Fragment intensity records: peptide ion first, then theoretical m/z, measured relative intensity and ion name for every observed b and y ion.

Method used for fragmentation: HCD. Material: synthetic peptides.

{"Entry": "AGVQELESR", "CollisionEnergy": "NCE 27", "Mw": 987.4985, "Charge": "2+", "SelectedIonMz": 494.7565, "msms": [[633.320,100,"y5+"],[761.379,97,"y6+"],[504.278,51,"y4+"],[228.134,39,"b3+"],[381.193,32,"y6++"],[391.194,32,"y3+"],[262.151,23,"y2+"],[430.727,21,"y7++"],[356.193,9,"b4+"],[917.469,9,"y8+"],[485.235,7,"b5+"],[860.447,7,"y7+"],[175.119,6,"y1+"],[129.066,5,"b2+"],[252.642,3,"y4++"],[459.238,3,"y8++"],[598.320,2,"b6+"]]}

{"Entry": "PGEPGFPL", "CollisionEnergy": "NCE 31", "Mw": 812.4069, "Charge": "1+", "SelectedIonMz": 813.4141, "msms": [[229.155,100,"y2+"],[585.267,89,"b6+"],[284.124,88,"b3+"],[530.297,72,"y5+"],[155.081,32,"b2+"],[438.198,17,"b5+"],[381.177,16,"b4+"],[376.223,13,"y3+"]]}

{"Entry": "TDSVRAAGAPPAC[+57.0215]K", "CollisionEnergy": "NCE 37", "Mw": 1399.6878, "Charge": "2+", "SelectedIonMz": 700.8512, "msms": [[829.416,100,"b9+"],[572.286,51,"y5+"],[307.143,45,"y2+"],[1094.559,24,"b12+"],[475.233,20,"y4+"],[758.379,15,"b8+"],[147.113,12,"y1+"],[701.358,12,"b7+"],[463.738,10,"b10++"],[415.212,8,"b9++"],[592.814,8,"y12++"],[559.283,5,"b5+"],[926.469,5,"b10+"],[378.181,4,"y3+"],[700.345,4,"y7+"],[1254.590,4,"b13+"],[217.082,3,"b2+"],[512.265,3,"b11++"],[771.382,3,"y8+"],[304.114,2,"b3+"],[379.693,2,"b8++"],[630.321,2,"b6+"],[643.323,1,"y6+"],[998.520,1,"y10+"],[1023.522,1,"b11+"]]}

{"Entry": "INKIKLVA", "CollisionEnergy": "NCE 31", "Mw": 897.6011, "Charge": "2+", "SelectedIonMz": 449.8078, "msms": [[393.266,100,"y7++"],[671.481,93,"y6+"],[430.302,75,"y4+"],[356.229,72,"b3+"],[189.123,70,"y2+"],[543.386,66,"y5+"],[597.408,66,"b5+"],[785.524,64,"y7+"],[228.134,58,"b2+"],[469.313,51,"b4+"],[710.492,36,"b6+"],[405.284,22,"b7++"],[336.244,21,"y6++"],[355.750,10,"b6++"],[302.207,7,"y3+"],[809.561,6,"b7+"],[299.208,4,"b5++"]]}

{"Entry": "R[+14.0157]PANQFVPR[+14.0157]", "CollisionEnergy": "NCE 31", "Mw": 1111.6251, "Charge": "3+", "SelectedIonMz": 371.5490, "msms": [[286.187,100,"y2+"],[385.256,46,"y3+"],[189.135,44,"y1+"],[453.257,39,"b4+"],[339.214,37,"b3+"],[532.324,37,"y4+"],[268.177,33,"b2+"],[581.315,32,"b5+"],[227.132,8,"b4++"],[728.384,6,"b6+"],[143.597,3,"y2++"],[291.161,3,"b5++"],[660.383,3,"y5+"]]}

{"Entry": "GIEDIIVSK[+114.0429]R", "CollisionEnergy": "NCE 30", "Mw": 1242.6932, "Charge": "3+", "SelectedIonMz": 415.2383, "msms": [[603.357,100,"y4+"],[504.289,79,"y3+"],[716.441,42,"y5+"],[171.113,18,"b2+"],[415.182,14,"b4+"],[175.119,9,"y1+"],[528.266,8,"b5+"],[417.257,7,"y2+"],[829.525,6,"y6+"],[302.182,4,"y4++"],[300.155,2,"b3+"],[358.724,2,"y5++"],[252.648,1,"y3++"],[641.350,1,"b6+"],[944.552,1,"y7+"]]}

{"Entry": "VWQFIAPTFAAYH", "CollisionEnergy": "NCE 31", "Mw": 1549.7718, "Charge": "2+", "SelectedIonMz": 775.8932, "msms": [[806.383,100,"y7+"],[286.155,87,"b2+"],[877.420,83,"y8+"],[414.214,76,"b3+"],[1137.573,39,"y10+"],[990.504,38,"y9+"],[319.140,31,"y2+"],[561.282,30,"b4+"],[156.077,26,"y1+"],[390.177,20,"y3+"],[461.214,19,"y4+"],[608.283,11,"y5+"],[1265.631,11,"y11+"],[709.330,9,"y6+"],[403.695,7,"y7++"],[674.366,7,"b5+"],[745.403,5,"b6+"],[439.214,3,"y8++"]]}

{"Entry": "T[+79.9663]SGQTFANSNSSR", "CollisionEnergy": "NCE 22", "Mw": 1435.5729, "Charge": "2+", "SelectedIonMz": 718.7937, "msms": [[556.260,100,"y10++"],[735.338,72,"y7+"],[983.454,62,"y9+"],[882.406,56,"y8+"],[664.301,46,"y6+"],[1111.513,44,"y10+"],[550.258,27,"y5+"],[584.771,24,"y11++"],[463.226,13,"y4+"],[349.183,9,"y3+"],[454.133,9,"b4+"],[555.181,9,"b5+"],[262.151,8,"y2+"],[1255.566,7,"y12+"],[1168.534,5,"y11+"],[175.119,4,"y1+"],[269.053,4,"b2+"],[628.287,4,"y12++"],[773.287,3,"b7+"]]}

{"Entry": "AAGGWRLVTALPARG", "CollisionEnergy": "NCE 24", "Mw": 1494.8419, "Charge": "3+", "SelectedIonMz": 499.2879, "msms": [[677.391,100,"y13++"],[400.230,51,"y4+"],[143.081,17,"b2+"],[685.399,17,"y7+"],[712.910,13,"y14++"],[983.542,11,"b10+"],[513.314,9,"y5+"],[584.352,9,"y6+"],[200.619,8,"y4++"],[648.880,7,"y12++"],[456.756,6,"b9++"],[492.275,6,"b10++"],[620.370,5,"y11++"],[712.389,5,"b7+"],[811.457,5,"b8+"],[343.203,4,"y7++"],[406.232,4,"b8++"],[257.161,3,"y5++"],[356.698,3,"b7++"],[392.737,3,"y8++"],[912.505,3,"b9+"],[200.103,2,"b3+"],[548.817,2,"b11++"],[1096.626,2,"b11+"],[527.330,1,"y10++"],[784.468,1,"y8+"]]}

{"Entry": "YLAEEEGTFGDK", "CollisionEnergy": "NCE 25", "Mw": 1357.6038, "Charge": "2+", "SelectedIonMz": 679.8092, "msms": [[1082.464,100,"y10+"],[277.155,50,"b2+"],[1011.427,25,"y9+"],[882.384,21,"y8+"],[753.341,13,"y7+"],[348.192,12,"b3+"],[624.299,12,"y6+"],[1195.548,7,"y11+"],[477.234,5,"b4+"],[541.735,5,"y10++"],[598.278,5,"y11++"],[319.161,4,"y3+"],[466.230,4,"y4+"],[567.277,2,"y5+"],[606.277,2,"b5+"],[735.320,2,"b6+"],[147.113,1,"y1+"]]}

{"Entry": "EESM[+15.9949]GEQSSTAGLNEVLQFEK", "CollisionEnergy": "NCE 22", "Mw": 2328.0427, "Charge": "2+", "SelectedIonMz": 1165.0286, "msms": [[1176.626,100,"y10+"],[1035.986,73,"y19++"],[664.366,68,"y5+"],[423.224,60,"y3+"],[1006.520,58,"y8+"],[551.282,57,"y4+"],[1247.663,54,"y11+"],[1522.775,48,"y14+"],[1435.743,37,"y13+"],[1348.711,36,"y12+"],[1153.431,28,"b11+"],[807.283,26,"b7+"],[1650.833,24,"y15+"],[763.435,23,"y6+"],[276.155,22,"y2+"],[679.224,21,"b6+"],[892.477,20,"y7+"],[894.315,20,"b8+"],[1323.537,17,"b13+"],[992.470,15,"y18++"],[1082.394,15,"b10+"],[1665.691,15,"b16+"],[1119.604,13,"y9+"],[981.347,12,"b9+"],[1778.775,12,"b17+"],[1836.897,12,"y17+"],[493.160,11,"b4+"],[147.113,10,"y1+"],[1210.453,7,"b12+"],[1437.580,7,"b14+"],[1566.622,7,"b15+"],[1906.833,7,"b18+"],[550.181,6,"b5+"],[918.952,5,"y17++"]]}

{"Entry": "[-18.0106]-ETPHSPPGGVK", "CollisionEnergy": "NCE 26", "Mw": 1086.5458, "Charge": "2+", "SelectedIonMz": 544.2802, "msms": [[554.330,100,"y6+"],[534.231,68,"b5+"],[438.240,65,"y9++"],[641.362,50,"y7+"],[447.199,37,"b4+"],[147.113,21,"y1+"],[941.448,20,"b10+"],[842.379,12,"b9+"],[778.421,9,"y8+"],[457.277,7,"y5+"],[389.714,5,"y8++"],[246.181,3,"y2+"],[360.224,3,"y4+"],[421.693,3,"b9++"],[303.203,2,"y3+"],[310.140,2,"b3+"],[631.283,2,"b6+"],[785.358,2,"b8+"],[393.182,1,"b8++"],[875.473,1,"y9+"]]}

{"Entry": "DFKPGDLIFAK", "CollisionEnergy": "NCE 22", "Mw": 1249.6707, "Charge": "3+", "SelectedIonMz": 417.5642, "msms": [[365.218,100,"y3+"],[494.795,71,"y9++"],[478.302,59,"y4+"],[660.299,47,"b6+"],[773.383,44,"b7+"],[430.747,17,"y8++"],[218.150,16,"y2+"],[147.113,15,"y1+"],[239.655,13,"y4++"],[860.488,12,"y8+"],[591.386,10,"y5+"],[263.103,7,"b2+"],[330.653,7,"b6++"],[568.329,7,"y10++"],[296.197,6,"y5++"],[545.272,5,"b5+"],[183.113,4,"y3++"],[387.195,3,"b7++"],[763.435,3,"y7+"],[886.467,3,"b8+"],[391.198,2,"b3+"],[706.413,2,"y6+"]]}

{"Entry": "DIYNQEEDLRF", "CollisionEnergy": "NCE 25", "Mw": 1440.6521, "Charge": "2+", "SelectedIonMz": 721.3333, "msms": [[607.278,100,"y9++"],[229.118,78,"b2+"],[808.384,74,"y6+"],[1050.485,73,"y8+"],[936.442,51,"y7+"],[322.187,48,"y2+"],[679.341,47,"y5+"],[435.271,45,"y3+"],[1213.548,45,"y9+"],[392.182,33,"b3+"],[550.298,33,"y4+"],[525.746,18,"y8++"],[634.283,17,"b5+"],[506.225,15,"b4+"],[468.725,11,"y7++"],[638.794,11,"b10++"],[166.086,8,"y1+"],[763.326,6,"b6+"],[892.368,3,"b7+"],[1007.395,3,"b8+"],[663.820,2,"y10++"],[1120.479,2,"b9+"]]}